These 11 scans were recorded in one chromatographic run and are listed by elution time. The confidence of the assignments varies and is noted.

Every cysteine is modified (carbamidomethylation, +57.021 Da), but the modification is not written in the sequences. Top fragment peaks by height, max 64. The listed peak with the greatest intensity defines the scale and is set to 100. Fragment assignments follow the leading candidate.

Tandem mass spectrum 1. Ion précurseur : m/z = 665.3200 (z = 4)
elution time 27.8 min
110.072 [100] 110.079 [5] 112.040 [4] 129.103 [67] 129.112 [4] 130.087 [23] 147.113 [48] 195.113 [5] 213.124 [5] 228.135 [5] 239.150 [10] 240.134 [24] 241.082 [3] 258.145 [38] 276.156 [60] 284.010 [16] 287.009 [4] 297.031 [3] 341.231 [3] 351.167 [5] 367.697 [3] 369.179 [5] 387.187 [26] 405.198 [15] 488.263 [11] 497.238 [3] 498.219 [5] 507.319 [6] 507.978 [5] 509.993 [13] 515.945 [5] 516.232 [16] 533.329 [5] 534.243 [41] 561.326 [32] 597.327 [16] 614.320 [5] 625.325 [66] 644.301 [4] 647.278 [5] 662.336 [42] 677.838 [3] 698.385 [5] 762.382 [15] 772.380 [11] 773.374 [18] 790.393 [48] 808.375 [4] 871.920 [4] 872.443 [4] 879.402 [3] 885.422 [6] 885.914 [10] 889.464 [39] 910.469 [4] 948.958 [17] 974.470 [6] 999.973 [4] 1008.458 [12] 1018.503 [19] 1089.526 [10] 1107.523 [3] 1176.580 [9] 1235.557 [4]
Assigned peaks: {"y1 +K": 147.11, "y2 +E": 276.16, "y3 +E": 405.20, "y4 +E": 534.24, "y5 +K": 662.34, "y6 +Q": 790.39, "y7 +V": 889.46, "y8 +E": 1018.50, "y10 +SA": 1176.58, "y17(2+)": 948.96, "b3 +RAL": 341.23, "b4 +M[Oxidation]": 488.26, "b5 +H": 625.33, "b6 +H": 762.38, "b8 +PD": 974.47, "b11(2+) +RHS": 677.84, "b16(2+)": 885.42, "y1-18": 129.10, "y1-17": 130.09, "y2-18": 258.15, "y3-18": 387.19, "y4-18": 516.23, "y6-18": 772.38, "y6-17": 773.37, "y7-17": 872.44, "y12-17(2+)": 644.30, "b5-64": 561.33, "b6-64": 698.39, "b8-64": 910.47, "a1": 129.11, "a5": 597.33, "int(VQ)": 228.14, "imm H": 110.07}
Candidates, best first:
- RALM[Oxidation]HHPDRHSGASAEVQKEEEK: good, 90%
Backbone bonds with an ion: 15 of 22 | Source protein: DnaJ homolog subfamily C member 7 (DNAJC7, Q99615)

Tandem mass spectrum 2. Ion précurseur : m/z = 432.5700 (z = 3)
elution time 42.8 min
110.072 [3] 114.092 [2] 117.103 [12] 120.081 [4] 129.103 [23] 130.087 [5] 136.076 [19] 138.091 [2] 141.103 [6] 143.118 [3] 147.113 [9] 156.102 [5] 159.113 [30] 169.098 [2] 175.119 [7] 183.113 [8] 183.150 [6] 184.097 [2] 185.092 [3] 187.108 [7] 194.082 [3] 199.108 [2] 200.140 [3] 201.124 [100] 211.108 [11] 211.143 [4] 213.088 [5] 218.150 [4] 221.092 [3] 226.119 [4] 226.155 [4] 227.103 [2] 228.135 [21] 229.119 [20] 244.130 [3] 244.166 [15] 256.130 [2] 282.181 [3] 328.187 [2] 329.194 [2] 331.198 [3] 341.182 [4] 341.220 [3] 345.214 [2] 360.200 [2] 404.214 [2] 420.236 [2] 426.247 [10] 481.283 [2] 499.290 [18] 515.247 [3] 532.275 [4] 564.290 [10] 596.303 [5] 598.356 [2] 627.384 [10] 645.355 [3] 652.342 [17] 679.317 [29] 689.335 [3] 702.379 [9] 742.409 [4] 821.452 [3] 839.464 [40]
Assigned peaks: {"y1 +K": 147.11, "y2 +P": 244.17, "y3 +S": 331.20, "y5 +PA": 499.29, "y6 +K": 627.38, "y7 +D": 742.41, "y8 +P": 839.46, "y8(2+)": 420.24, "b2 +DL": 229.12, "b3 +V": 328.19, "y1-18": 129.10, "y1-17": 130.09, "y2-18": 226.16, "y5-18": 481.28, "y8-18": 821.45, "b2-18": 211.11, "a2": 201.12, "int(PA-28)": 141.10, "int(PA)": 169.10, "int(SP)": 185.09, "int(VQ-28)": 200.14, "int(PD)": 213.09, "int(QP)": 226.12, "int(VQ)": 228.14, "int(DK)": 244.13, "int(PAS)": 256.13, "int(PDK)": 341.18, "int(LVQ)": 341.22, "int(PDKPAS)": 596.30}
Candidates, best first:
- DLVQPDKPASPK as its M+1 isotope: fair, 75%
- DLVQ[Deamidated]PDKPASPK: speculative, 15%
Either deamidation, or the instrument picked a heavier isotope.
Source protein: Zinc finger CCCH domain-containing protein 14 (ZC3H14, Q6PJT7)
Apparently also in the isolation window: YGIQADAK (2+, m/z 433.22): y2 218.15, b2 221.09, y4 404.21, y5 532.28, y6 645.36, y7 702.38

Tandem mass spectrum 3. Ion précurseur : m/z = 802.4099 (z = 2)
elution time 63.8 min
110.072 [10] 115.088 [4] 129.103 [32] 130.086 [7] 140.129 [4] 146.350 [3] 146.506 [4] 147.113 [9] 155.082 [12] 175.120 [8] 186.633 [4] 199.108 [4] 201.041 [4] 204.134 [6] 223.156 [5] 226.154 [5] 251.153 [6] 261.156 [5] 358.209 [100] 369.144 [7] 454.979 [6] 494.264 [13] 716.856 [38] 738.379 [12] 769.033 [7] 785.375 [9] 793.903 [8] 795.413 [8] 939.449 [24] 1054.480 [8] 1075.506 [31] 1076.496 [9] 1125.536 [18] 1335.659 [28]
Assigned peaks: {"y1 +K": 147.11, "y2 +G": 204.13, "y3 +G": 261.16, "y4 +P": 358.21, "y8": 738.38, "y11 +GSG": 939.45, "y12 +D": 1054.48, "y15 +PLA": 1335.66, "y16(2+) +P": 716.86, "y1-18": 129.10, "y1-17": 130.09, "b2-18": 251.15, "precursor-17(2+)": 793.90, "int(GP)": 155.08, "int(PPLAD)": 494.26}
Candidates, best first:
- [Carbamyl]-KPPLADGSGPGPEPGGK: firm, 99%
Backbone bonds with an ion: 9 of 16 | Source protein: Calcineurin-binding protein cabin-1 (CABIN1, Q9Y6J0)

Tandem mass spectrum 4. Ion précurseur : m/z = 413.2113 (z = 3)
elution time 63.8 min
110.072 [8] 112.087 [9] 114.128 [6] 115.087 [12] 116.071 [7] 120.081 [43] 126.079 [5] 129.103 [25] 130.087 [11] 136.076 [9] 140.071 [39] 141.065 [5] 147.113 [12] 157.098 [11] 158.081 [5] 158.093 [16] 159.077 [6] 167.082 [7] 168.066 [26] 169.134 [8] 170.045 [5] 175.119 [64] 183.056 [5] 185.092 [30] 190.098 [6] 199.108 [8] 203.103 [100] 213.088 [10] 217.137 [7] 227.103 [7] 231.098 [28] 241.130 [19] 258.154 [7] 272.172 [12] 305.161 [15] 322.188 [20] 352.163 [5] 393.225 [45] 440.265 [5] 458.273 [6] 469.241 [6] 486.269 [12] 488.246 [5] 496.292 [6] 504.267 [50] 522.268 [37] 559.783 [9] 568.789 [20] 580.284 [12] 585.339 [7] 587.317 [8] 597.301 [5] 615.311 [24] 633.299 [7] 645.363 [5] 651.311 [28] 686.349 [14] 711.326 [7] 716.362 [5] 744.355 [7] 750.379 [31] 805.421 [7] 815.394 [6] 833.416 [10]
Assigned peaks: {"y1 +R": 175.12, "y2 +F": 322.19, "y3 +A": 393.23, "y4 +E": 522.27, "y5 +E": 651.31, "y6 +V": 750.38, "y8(2+) +TR": 504.27, "y9(2+) +E": 568.79, "b2 +TE": 231.10, "b4 +TR": 488.25, "b5 +V": 587.32, "b6 +E": 716.36, "y1-17": 158.09, "y2-17": 305.16, "y5-18": 633.30, "y9-18(2+)": 559.78, "b2-18": 213.09, "a2": 203.10, "int(ETRV)": 486.27, "imm R-17": 112.09, "imm F": 120.08}
Candidates, best first:
- TETRVEEAFR: firm, 99%
Backbone bonds with an ion: 8 of 9 | Source protein: ATPase family AAA domain-containing protein 2B (ATAD2B, Q9ULI0)

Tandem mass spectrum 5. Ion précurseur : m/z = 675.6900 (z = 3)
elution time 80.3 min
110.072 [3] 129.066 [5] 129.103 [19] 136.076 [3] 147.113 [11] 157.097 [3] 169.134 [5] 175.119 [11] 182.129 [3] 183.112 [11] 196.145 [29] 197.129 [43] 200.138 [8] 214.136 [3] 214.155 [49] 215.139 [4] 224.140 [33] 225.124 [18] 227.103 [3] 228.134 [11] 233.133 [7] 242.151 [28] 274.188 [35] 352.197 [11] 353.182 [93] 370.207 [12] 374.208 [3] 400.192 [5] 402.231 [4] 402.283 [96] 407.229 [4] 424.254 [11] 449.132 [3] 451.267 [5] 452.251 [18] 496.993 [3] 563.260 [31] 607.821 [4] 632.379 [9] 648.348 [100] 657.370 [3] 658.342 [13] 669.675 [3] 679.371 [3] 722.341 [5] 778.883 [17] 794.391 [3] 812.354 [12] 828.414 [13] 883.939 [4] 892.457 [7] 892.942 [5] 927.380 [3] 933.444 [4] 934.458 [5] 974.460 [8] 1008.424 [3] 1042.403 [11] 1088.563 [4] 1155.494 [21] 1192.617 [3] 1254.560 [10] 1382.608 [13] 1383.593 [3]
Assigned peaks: {"y1 +K": 147.11, "y3 +VR": 402.28, "y12(2+)": 722.34, "y13(2+) +L": 778.88, "y14(2+) +V": 828.41, "y15(2+) +Q": 892.46, "b2 +QL": 242.15, "b3 +Q": 370.21, "y1-18": 129.10, "y15-17(2+)": 883.94, "b2-18": 224.14, "b2-17": 225.12, "b3-18": 352.20, "b3-17": 353.18, "b4-18": 451.27, "b4-17": 452.25, "b6-18": 679.37, "b7-18": 794.39, "a2": 214.16, "precursor-18(3+)": 669.68, "int(QV-28)": 200.14, "int(PE)": 227.10, "int(QV)": 228.13}
Candidates, best first:
- QLQVLDDQGPEREDVRK: good, 90%
Backbone bonds with an ion: 6 of 16 | Source protein: Msx2-interacting protein (SPEN, Q96T58)

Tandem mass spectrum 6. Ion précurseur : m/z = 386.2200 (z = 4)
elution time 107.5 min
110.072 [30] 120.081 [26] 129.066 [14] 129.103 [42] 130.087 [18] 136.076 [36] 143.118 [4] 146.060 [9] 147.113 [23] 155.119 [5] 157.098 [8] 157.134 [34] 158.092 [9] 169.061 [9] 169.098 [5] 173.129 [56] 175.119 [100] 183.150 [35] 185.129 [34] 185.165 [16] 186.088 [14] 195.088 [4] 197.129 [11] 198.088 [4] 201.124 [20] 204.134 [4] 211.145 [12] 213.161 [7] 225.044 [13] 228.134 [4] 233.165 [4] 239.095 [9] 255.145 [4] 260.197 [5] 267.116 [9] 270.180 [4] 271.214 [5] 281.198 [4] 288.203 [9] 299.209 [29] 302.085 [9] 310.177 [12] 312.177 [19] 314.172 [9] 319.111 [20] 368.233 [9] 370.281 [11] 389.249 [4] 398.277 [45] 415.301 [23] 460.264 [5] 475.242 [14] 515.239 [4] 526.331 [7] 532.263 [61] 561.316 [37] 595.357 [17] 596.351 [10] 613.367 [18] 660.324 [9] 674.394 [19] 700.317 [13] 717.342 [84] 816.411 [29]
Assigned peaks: {"y1 +R": 175.12, "y2 +H": 312.18, "y3 +Y": 475.24, "y4 +G": 532.26, "y5 +Q": 660.32, "y6 +G": 717.34, "y7 +V": 816.41, "b3 +KGI": 299.21, "b4 +V": 398.28, "b5 +Q": 526.33, "b6 +S": 613.37, "y1-17": 158.09, "y4-17": 515.24, "y6-17": 700.32, "b2-17": 169.10, "b3-18": 281.20, "b6-18": 595.36, "a3": 271.21, "a4": 370.28, "int(VG-28)": 129.10, "int(VG)": 157.10, "int(SI-28)": 173.13, "int(IV-28)": 185.17, "int(GQ)": 186.09, "int(SI)": 201.12, "int(IV)": 213.16, "int(VQ)": 228.13, "int(GIV)": 270.18, "imm H": 110.07, "imm Y": 136.08}
Candidates, best first:
- KGIVQSIVGQGYHR: firm, 99%
Backbone bonds with an ion: 11 of 13 | Source protein: CCR4-NOT transcription complex subunit 10 (CNOT10, Q9H9A5)

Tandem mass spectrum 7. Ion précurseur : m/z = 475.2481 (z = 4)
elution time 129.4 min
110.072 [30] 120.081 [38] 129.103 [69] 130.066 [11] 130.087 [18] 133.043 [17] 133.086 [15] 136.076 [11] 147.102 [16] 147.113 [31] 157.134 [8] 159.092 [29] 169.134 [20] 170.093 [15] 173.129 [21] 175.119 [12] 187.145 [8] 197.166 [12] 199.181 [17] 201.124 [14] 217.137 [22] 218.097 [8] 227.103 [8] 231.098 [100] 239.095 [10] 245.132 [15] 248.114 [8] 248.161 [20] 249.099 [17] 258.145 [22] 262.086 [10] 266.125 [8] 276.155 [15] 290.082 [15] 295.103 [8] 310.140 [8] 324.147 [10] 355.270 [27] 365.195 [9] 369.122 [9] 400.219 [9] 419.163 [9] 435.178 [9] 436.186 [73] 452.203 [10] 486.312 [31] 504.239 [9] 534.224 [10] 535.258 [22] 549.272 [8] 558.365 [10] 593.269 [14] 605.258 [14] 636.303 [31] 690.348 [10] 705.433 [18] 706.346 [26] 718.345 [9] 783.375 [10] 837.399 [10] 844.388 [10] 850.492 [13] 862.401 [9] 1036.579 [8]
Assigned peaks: {"y1 +K": 147.11, "y2 +E": 276.16, "y3 +C": 436.19, "y4 +V": 535.26, "y5 +T": 636.30, "y7 +PE": 862.40, "y9(2+) +HW": 593.27, "b3 +KLI": 355.27, "b4 +M": 486.31, "b7 +VQH": 850.49, "b8 +W": 1036.58, "y1-18": 129.10, "y1-17": 130.09, "y2-18": 258.15, "y2-17(2+)": 130.07, "y3-17": 419.16, "y5-17(2+)": 310.14, "y7-18": 844.39, "b3-18(2+)": 169.13, "int(VQH)": 365.20, "int(QHW)": 452.20, "imm H": 110.07, "imm C(cam)": 133.04, "imm W": 159.09}
Candidates, best first:
- KLIMVQHWPETVCEK: firm, 99%
Backbone bonds with an ion: 10 of 14 | Source protein: Ribonuclease T2 (RNASET2, O00584)

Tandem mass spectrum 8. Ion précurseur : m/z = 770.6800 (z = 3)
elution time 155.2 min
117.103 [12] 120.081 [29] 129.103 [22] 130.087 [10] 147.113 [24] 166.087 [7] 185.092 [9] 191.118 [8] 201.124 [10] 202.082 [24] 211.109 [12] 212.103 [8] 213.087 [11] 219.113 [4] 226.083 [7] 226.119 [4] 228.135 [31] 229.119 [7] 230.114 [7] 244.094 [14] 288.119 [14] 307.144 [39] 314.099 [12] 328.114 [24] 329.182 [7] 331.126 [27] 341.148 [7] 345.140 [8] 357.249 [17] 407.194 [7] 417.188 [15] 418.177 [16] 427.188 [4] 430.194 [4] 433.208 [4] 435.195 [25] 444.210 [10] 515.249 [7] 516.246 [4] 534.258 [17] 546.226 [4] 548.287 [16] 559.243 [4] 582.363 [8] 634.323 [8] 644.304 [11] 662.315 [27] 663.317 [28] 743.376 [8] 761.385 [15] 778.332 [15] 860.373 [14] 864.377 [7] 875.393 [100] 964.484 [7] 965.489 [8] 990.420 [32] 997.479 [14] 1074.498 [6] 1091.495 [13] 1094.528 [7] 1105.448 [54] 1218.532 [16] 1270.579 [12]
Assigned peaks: {"y1 +K": 147.11, "y2 +C": 307.14, "y4 +LQ": 548.29, "y5 +D": 663.32, "y7 +PD": 875.39, "y8 +D": 990.42, "y9 +D": 1105.45, "y10 +L": 1218.53, "b2 +VQ": 228.14, "b3 +T": 329.18, "b4 +D": 444.21, "b5 +A": 515.25, "b6 +F": 662.32, "b7 +V": 761.39, "b10 +SNE": 1091.50, "y1-18": 129.10, "y1-17": 130.09, "y3-17": 418.18, "b2-17": 211.11, "b4-17": 427.19, "b6-18": 644.30, "b7-18": 743.38, "a6": 634.32, "int(DP-28)": 185.09, "int(AF-28)": 191.12, "int(LD-28)": 201.12, "int(SN)": 202.08, "int(QT-18)": 212.10, "int(DP)": 213.09, "int(AF)": 219.11, "int(NE-18)": 226.08, "int(LD)": 229.12, "int(QT)": 230.11, "int(NE)": 244.09, "int(TDA)": 288.12, "int(DDP)": 328.11, "int(SNE)": 331.13, "int(QTD)": 345.14, "int(VSNE)": 430.19, "int(DAFV)": 433.21, "imm F": 120.08}
Candidates, best first:
- VQTDAFVSNELDDPDDLQCK as its M+1 isotope: good, 90%
Backbone bonds with an ion: 14 of 19 | Source protein: Translation initiation factor eIF2B subunit delta (EIF2B4, Q9UI10)

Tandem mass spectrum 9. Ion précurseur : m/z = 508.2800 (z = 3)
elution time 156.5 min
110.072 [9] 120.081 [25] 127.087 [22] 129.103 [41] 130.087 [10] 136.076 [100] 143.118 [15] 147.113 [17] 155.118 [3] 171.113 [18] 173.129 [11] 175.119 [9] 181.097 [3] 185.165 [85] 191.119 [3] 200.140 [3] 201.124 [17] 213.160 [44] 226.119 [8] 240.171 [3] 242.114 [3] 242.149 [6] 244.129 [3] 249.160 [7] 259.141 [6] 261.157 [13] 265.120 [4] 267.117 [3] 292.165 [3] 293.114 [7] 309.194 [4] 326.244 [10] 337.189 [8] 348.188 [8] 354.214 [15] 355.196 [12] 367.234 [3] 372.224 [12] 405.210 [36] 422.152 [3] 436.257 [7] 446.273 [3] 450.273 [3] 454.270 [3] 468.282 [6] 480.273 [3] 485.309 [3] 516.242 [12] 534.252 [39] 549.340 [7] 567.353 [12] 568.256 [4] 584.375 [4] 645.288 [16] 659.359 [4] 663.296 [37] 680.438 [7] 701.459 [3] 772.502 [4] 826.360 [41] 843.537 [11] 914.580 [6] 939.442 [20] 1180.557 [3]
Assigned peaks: {"y1 +K": 147.11, "y2 +N": 261.16, "y3 +S": 348.19, "y4 +G": 405.21, "y5 +E": 534.25, "y6 +E": 663.30, "y7 +Y": 826.36, "y8 +L": 939.44, "b2 +LV": 213.16, "b3 +L": 326.24, "b5 +SK[Carbamyl]": 584.38, "y1-18": 129.10, "y1-17": 130.09, "y2-17": 244.13, "y5-18": 516.24, "y6-18": 645.29, "y10-17": 1180.56, "b5-17": 567.35, "b6-17": 680.44, "a2": 185.17, "int(LS-28)": 173.13, "int(LS)": 201.12, "int(SK[Carbamyl])": 259.14, "int(YE-28)": 265.12, "int(YE)": 293.11, "int(LSK[Carbamyl]-18)": 354.21, "int(LSK[Carbamyl])": 372.22, "int(LSK[Carbamyl]L)": 485.31, "imm Y": 136.08}
Candidates, best first:
- LVLSK[Carbamyl]LYEEGSNK: fair, 80%
- [Carbamyl]-LVLSKLYEEGSNK: speculative, 10%
The fragments leave the site open.
Source protein: Proteasome subunit alpha type-3 (PSMA3, P25788)

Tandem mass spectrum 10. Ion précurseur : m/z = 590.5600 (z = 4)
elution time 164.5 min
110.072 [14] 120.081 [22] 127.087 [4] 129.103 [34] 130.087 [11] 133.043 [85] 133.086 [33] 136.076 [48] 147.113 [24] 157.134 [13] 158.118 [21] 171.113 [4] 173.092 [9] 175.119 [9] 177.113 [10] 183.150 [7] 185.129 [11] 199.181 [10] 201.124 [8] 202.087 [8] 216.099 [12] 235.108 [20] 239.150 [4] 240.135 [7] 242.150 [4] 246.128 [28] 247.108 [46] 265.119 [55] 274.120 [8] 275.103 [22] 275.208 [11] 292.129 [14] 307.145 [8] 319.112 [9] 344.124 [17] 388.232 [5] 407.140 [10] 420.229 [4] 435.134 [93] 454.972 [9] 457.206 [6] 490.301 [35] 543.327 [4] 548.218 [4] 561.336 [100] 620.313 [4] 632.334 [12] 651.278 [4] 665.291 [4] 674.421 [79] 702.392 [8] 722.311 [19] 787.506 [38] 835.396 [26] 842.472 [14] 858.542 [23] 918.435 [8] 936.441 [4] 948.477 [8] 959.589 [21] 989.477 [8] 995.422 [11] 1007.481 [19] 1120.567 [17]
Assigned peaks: {"y1 +K": 147.11, "y2 +K": 275.21, "y4 +SQ": 490.30, "y5 +A": 561.34, "y6 +I": 674.42, "y7 +L": 787.51, "y8 +A": 858.54, "y9 +T": 959.59, "y1-18": 129.10, "y1-17": 130.09, "y5-18": 543.33, "b2-18": 275.10, "b3-18": 435.13, "b4-18": 548.22, "a2": 265.12, "int(AI-28)": 157.13, "int(LG)": 171.11, "int(TA)": 173.09, "int(AI)": 185.13, "int(SQ)": 216.10, "int(CL-28)": 246.13, "int(CL)": 274.12, "int(PTHEEA)": 665.29, "imm H": 110.07, "imm C(cam)": 133.04, "imm Y": 136.08}
Candidates, best first:
- EYCLGPTHEEAITALIASQKK: good, 90%
Backbone bonds with an ion: 8 of 20 | Source protein: Probable proline--tRNA ligase, mitochondrial (PARS2, Q7L3T8)

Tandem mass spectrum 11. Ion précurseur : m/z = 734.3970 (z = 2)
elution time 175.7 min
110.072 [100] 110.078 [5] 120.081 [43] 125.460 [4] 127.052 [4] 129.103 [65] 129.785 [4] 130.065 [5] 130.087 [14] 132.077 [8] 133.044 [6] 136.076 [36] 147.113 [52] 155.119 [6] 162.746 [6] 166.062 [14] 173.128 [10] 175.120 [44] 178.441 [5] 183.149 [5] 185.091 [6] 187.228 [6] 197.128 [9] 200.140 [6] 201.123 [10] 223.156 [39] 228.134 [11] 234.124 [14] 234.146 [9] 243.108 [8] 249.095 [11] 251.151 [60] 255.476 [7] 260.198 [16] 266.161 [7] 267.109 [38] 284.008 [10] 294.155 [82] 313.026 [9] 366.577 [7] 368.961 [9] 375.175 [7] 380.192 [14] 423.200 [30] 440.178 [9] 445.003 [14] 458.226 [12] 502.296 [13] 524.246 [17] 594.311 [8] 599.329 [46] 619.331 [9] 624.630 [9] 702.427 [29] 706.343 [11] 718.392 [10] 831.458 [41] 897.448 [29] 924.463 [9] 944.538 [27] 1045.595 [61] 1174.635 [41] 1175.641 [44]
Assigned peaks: {"y1 +K": 147.11, "y2 +L": 260.20, "y4 +NQ": 502.30, "y6 +SI": 702.43, "y7 +E": 831.46, "y8 +I": 944.54, "y9 +T": 1045.60, "y10 +E": 1174.64, "b2 +[Carbamyl]-IH": 294.16, "b3 +E": 423.20, "b4 +T": 524.25, "y1-17": 130.09, "b5-18": 619.33, "a1": 129.10, "a2": 266.16, "int(SI-28)": 173.13, "int(IN-28)": 200.14, "int(SI)": 201.12, "int(IN)": 228.13, "int(NQ)": 243.11, "int(HE)": 267.11, "imm H": 110.07, "y10 iso1": 1175.64}
Candidates, best first:
- [Carbamyl]-IHETIESINQLK: firm, 99%
Backbone bonds with an ion: 8 of 11

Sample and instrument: Sample species: Homo sapiens. Sample conditions: strain: HEK293T; material: cells; method: Q Exactive, data-dependent MS/MS. Proteolytic enzyme: trypsin. Fragmentation by HCD.